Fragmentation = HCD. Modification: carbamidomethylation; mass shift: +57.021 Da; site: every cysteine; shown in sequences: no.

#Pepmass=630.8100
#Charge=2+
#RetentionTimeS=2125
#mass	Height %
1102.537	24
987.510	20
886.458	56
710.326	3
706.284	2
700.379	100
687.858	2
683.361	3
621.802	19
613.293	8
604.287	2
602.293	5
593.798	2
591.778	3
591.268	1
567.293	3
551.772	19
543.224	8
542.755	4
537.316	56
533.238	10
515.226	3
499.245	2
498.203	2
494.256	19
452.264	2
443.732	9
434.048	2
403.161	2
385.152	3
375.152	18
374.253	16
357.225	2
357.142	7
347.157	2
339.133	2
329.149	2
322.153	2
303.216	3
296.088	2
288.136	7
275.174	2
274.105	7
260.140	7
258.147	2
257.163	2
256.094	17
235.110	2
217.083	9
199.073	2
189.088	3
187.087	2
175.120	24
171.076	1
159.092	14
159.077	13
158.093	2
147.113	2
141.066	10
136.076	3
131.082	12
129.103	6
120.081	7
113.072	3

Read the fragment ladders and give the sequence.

Given a precursor m/z of 630.8100 and a charge of 2+, the neutral mass equals 1259.605 Da.

y series, read from the C-terminus, starting from water plus a proton (19.018):
y1 175.120: +156.102 = R
y2 303.216: +128.096 = K
y3 374.253: +71.037 = A
y4 537.316: +163.063 = Y
y5 700.379: +163.063 = Y
y6 886.458: +186.079 = W
y7 987.510: +101.052 = T
y8 1102.537: +115.027 = D
The gap from the last y ion to the whole peptide (MH+) is 158.08, which corresponds to a gap that fits A + S, or G + T (order open)

Starting from a proton (1.007), the b series reads from the N-terminus:
b2 159.077: +158.070 = a gap that fits A + S, or G + T (order open)
b3 274.105: +115.028 = D
b4 375.152: +101.047 = T

Putting the steps together: [158.070 Da]DTWYYAKR. This is not a full sequence.

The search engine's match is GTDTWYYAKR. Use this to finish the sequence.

GT weighs 158.069, for the gap of 158.070.
Total: 1259.593 Da calculated, 1259.605 Da from the precursor.

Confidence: 90%
Peak identities: 131.082 (a2), 136.076 (imm Y), 141.066 (b2-H2O), 158.093 (y1-NH3), 159.077 (b2), 159.092 (imm W), 175.120 (y1), 189.088 (int TD-CO), 199.073 (int TD-H2O), 217.083 (int TD), 235.110 (int YA), 256.094 (b3-H2O), 260.140 (int TW-CO), 274.105 (b3), 288.136 (int TW), 303.216 (y2), 347.157 (a4), 357.142 (b4-H2O), 357.225 (y3-NH3), 374.253 (y3), 375.152 (b4), 385.152 (int DTW-H2O), 403.161 (int DTW), 443.732 (y6++), 494.256 (y7++), 537.316 (y4), 543.224 (b5-H2O), 551.772 (y8++), 602.293 (y9++), 621.802 (parent-H2O++), 683.361 (y5-NH3), 700.379 (y5), 706.284 (b6-H2O), 886.458 (y6), 987.510 (y7), 1102.537 (y8)